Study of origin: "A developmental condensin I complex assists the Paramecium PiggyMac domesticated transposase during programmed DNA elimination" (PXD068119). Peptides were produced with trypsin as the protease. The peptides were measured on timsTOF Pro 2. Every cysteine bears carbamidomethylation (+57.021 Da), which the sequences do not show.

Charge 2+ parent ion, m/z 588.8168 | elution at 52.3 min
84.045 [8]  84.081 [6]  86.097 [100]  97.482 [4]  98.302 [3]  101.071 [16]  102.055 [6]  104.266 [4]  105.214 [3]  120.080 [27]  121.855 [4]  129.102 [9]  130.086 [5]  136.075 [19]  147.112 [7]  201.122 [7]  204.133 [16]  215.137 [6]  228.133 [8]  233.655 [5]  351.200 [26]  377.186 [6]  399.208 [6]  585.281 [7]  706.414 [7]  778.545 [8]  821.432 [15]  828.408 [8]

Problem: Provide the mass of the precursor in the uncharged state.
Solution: Result 1175.619 Da; calc: (m/z − 1.00728) × 2.

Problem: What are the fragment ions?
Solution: y1 +K (147.112), y2 +G (204.133), y3 +F (351.200), y6 +IEI (706.414), y7 +D (821.432), b2 +IN (228.133), y1-H2O (129.102), y1-NH3 (130.086), imm E-H2O (84.045), imm K-NH3 (84.081), imm L/I (86.097), imm Q (101.071), imm E (102.055), imm F (120.080)

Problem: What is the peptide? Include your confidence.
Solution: INQDIEIFGK (confidence 99%)

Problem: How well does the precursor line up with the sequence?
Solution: We calculate m/z 588.8166, so the error is +0.3 ppm.